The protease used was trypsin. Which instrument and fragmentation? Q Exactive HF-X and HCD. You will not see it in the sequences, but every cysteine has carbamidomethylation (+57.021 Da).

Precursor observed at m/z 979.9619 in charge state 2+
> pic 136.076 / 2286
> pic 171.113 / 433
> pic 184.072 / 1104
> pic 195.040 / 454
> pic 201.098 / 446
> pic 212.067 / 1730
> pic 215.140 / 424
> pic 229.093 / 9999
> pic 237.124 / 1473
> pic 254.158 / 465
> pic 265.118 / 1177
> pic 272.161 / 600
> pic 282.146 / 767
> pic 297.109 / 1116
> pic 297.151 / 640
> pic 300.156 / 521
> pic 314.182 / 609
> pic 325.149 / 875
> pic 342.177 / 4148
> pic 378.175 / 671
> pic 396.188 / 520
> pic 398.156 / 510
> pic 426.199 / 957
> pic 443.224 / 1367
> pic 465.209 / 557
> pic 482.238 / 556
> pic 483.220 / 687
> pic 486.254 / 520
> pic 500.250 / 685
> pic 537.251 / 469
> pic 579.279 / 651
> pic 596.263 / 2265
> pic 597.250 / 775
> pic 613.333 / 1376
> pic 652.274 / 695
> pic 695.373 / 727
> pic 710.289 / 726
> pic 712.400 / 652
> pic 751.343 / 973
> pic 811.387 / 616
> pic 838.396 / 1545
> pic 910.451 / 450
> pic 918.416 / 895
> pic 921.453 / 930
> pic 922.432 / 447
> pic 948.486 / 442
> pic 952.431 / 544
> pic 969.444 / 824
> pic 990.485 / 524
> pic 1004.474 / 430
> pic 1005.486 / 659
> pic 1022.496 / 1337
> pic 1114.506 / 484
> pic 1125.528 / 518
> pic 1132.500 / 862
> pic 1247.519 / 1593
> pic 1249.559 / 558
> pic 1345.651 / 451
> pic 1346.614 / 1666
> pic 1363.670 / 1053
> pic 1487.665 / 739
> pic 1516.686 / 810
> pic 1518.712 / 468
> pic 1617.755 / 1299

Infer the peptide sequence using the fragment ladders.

The precursor at m/z 979.9619 with charge 2+ has a neutral mass of 1957.909 Da.

y-ion ladder, read starting at the C-terminus, from H2O plus a proton (19.018):
y2 297.109: +278.091 = a gap that fits D + Y, or F + M, or M + M(+15.99) (order open)
y3 398.156: +101.047 = T
y5 596.263: +198.107 = a gap that fits P + T (order open)
y6 710.289: +114.026 = N
y7 838.396: +128.107 = K
y8 969.444: +131.048 = M
y9 1132.500: +163.056 = Y
y10 1247.519: +115.019 = D
y ion 1516.686: +269.167 = a gap that fits L/I + R (order open)
End of the y ladder to MH+: 442.23 = a gap, left open

Series: b; read from: N-terminus; start: a proton (1.007):
b2 229.093: +228.086 = a gap that fits M + P, or N + N (order open)
b3 342.177: +113.084 = L/I
b4 443.224: +101.047 = T
b5 500.250: +57.026 = G
b6 613.333: +113.083 = L/I
b7 712.400: +99.067 = V
b9 990.485: +278.085 = a gap that fits D + Y, or M + M(+15.99) (order open)
b ion 1363.670: +373.185 = a gap, left open

That gives [gap 228.086]LTGLVDYMKN[gap 198.107]T[gap 278.091]; these steps do not settle the rest. L is written for L/I.

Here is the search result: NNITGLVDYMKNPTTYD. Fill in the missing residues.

The gap of 228.086 is NN, calculated 228.086.
The gap of 198.107 is PT, calculated 198.100.
The gap of 278.091 is YD, calculated 278.090.
Peptide mass: 1957.909 Da (calculated).

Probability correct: 99%
Fragment assignments: 297.109 [y2+] | 398.156 [y3+] | 596.263 [y5+] | 710.289 [y6+] | 838.396 [y7+] | 969.444 [y8+] | 1132.500 [y9+] | 1247.519 [y10+] | 1346.614 [y11+] | 1516.686 [y13+] | 1617.755 [y14+] | 229.093 [b2+] | 342.177 [b3+] | 443.224 [b4+] | 500.250 [b5+] | 613.333 [b6+] | 712.400 [b7+] | 990.485 [b9+] | 1363.670 [b12+] | 1114.506 [y9-H2O+] | 212.067 [b2-NH3+] | 325.149 [b3-NH3+] | 426.199 [b4-NH3+] | 482.238 [b5-H2O+] | 483.220 [b5-NH3+] | 695.373 [b7-NH3+] | 1345.651 [b12-H2O+] | 201.098 [a2+] | 314.182 [a3+] | 171.113 [internal-GL] | 215.140 [internal-IT] | 237.124 [internal-TY-CO] | 265.118 [internal-TY] | 272.161 [internal-ITG] | 282.146 [internal-PTT-H2O] | 300.156 [internal-PTT] | 537.251 [internal-YMKN] | 136.076 [Y immonium]